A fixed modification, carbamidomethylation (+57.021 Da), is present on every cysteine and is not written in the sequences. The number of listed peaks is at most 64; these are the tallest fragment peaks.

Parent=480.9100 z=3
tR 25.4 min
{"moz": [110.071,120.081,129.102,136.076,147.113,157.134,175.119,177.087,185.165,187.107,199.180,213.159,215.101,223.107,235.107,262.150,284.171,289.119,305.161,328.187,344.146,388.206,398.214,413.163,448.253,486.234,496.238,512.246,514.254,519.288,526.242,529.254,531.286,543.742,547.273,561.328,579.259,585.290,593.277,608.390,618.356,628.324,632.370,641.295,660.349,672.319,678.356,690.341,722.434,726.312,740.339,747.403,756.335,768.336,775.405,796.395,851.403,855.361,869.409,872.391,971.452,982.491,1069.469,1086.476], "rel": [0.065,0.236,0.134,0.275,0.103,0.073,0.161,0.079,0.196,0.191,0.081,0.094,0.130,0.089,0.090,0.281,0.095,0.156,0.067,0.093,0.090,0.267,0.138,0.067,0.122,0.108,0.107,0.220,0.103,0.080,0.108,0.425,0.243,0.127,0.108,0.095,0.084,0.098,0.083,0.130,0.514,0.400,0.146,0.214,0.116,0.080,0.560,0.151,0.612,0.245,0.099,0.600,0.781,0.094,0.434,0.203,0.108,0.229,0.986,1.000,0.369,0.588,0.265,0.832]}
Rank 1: AAIVDVDEVMNHK
P(correct): 99%
Chemical formula: C61H101N17O21S; Calculated mass: 1439.7079 Da; Intensity explained: 31%
Assignments:
Imm-H: 110.071
y1-H2O: 129.102
y1: 147.113
y2: 284.171
int(IVD): 328.187
int(VDE): 344.146
y3: 398.214
y8²⁺: 486.234
y4: 529.254
y9²⁺: 543.742
y10²⁺: 593.277
y5: 628.324
y6-NH3: 740.339
y7-NH3: 855.361
y7: 872.391
y8: 971.452
y9-NH3: 1069.469
y9: 1086.476

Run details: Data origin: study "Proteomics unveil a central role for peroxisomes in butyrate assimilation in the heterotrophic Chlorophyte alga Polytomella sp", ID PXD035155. Taxon: Polytomella sp. SAG 198.80. The sample: strain: SAG 198.80; material: cells; medium: HBP medium with butyrate (1 gC/L); time: exponential growth phase. Proteolysis was carried out with trypsin. Spectrometer: Q Exactive HF.